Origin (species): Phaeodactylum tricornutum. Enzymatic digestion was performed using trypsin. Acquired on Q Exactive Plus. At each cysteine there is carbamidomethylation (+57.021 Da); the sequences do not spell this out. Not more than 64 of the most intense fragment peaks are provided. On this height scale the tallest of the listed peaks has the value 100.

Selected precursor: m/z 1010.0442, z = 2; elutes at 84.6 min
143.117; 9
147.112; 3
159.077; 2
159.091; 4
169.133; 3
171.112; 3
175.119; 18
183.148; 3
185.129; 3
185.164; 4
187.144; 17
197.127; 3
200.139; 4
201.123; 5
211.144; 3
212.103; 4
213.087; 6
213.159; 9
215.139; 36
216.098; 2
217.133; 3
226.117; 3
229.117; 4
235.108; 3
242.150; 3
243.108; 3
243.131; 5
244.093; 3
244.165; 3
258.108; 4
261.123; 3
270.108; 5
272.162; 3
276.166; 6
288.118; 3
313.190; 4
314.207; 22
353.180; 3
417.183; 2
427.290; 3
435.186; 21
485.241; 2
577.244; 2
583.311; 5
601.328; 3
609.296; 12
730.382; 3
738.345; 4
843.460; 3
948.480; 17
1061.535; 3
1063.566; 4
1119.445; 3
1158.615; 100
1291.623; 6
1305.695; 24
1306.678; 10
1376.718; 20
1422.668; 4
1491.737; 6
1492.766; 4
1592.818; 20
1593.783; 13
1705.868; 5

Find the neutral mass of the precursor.
Result 2018.074 Da; calc: (m/z − 1.00728) × 2.

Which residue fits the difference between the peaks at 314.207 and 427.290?
The gap is 113.083, which matches leucine or isoleucine (L/I), residue mass 113.084.

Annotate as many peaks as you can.
m/z 175.119: y(1)
m/z 183.148: int PL-28
m/z 185.164: int LV-28
m/z 187.144: a(2)
m/z 197.127: b(2)-18
m/z 211.144: int PL
m/z 213.159: int LV
m/z 215.139: b(2)
m/z 270.108: int TDA-18
m/z 276.166: y(2)
m/z 288.118: int TDA
m/z 314.207: b(3)
m/z 427.290: b(4)
m/z 435.186: int TDAF
m/z 609.296: y(5)
m/z 738.345: y(6)
m/z 843.460: b(8)-18
m/z 948.480: y(8)
m/z 1158.615: y(10)
m/z 1305.695: y(11)
m/z 1376.718: y(12)
m/z 1491.737: y(13)
m/z 1592.818: y(14)
m/z 1705.868: y(15)

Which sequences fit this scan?
TLVITDAFPLPIEGFETR (very strong)